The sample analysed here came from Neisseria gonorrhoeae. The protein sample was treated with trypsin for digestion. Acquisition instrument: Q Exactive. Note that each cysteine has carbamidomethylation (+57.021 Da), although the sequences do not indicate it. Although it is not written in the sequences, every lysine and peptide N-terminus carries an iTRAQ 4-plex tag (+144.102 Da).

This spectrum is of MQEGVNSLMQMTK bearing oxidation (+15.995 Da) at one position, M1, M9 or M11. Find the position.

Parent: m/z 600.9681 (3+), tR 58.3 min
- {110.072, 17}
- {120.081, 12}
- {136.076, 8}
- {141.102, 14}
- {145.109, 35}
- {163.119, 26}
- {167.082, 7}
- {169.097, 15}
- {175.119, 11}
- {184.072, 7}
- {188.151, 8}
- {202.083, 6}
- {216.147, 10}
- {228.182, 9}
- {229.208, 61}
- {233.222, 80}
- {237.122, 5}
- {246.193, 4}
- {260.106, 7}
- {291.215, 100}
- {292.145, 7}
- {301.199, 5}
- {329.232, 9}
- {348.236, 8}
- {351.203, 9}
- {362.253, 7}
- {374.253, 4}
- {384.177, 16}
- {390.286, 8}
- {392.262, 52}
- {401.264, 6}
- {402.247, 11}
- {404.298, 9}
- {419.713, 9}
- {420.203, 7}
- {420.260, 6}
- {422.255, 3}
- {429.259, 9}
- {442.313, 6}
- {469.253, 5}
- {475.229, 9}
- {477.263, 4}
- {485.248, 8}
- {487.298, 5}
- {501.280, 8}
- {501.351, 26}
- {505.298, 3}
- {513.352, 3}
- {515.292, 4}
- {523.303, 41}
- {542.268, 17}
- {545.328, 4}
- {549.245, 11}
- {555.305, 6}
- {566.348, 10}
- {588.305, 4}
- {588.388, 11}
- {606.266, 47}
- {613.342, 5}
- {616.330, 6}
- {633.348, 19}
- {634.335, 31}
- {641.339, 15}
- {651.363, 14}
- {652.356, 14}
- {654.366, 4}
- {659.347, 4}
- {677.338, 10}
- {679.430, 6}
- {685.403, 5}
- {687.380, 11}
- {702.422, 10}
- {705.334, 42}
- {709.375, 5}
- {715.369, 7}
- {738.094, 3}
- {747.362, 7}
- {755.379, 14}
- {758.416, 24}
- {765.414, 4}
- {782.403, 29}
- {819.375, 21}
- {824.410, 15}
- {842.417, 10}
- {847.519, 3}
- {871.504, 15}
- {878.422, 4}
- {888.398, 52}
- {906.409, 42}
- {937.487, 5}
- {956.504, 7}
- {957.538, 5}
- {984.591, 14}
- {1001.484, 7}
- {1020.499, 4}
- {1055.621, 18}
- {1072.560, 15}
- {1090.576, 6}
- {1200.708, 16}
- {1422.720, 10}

The site is M1: M[Oxidation]QEGVNSLMQMTK. A modification at M1 accounts for b_4 at 606.266, b_5 at 705.334 and b_7 at 906.409, whereas one at M9 does not. Supporting ion data: b_4 at 606.266, b_5 at 705.334 and b_7 at 906.409. Fit: M1, not M11.

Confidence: 99%
Labelled peaks: {"y_1": 291.215, "y_2": 392.262, "y_3": 523.303, "y_4": 651.363, "y_5": 782.403, "y_12(2+)": 755.379, "b_1": 292.145, "b_2": 420.203, "b_3": 549.245, "b_4": 606.266, "b_5": 705.334, "b_6": 819.375, "b_7": 906.409, "y_2-H2O": 374.253, "y_4-H2O": 633.348, "y_4-NH3": 634.335, "b_3-CH4SO": 485.248, "b_4-CH4SO": 542.268, "b_5-CH4SO": 641.339, "b_7-CH4SO": 842.417, "b_7-H2O": 888.398, "b_8-H2O": 1001.484, "a_5": 677.338, "cleaved tag": 145.109}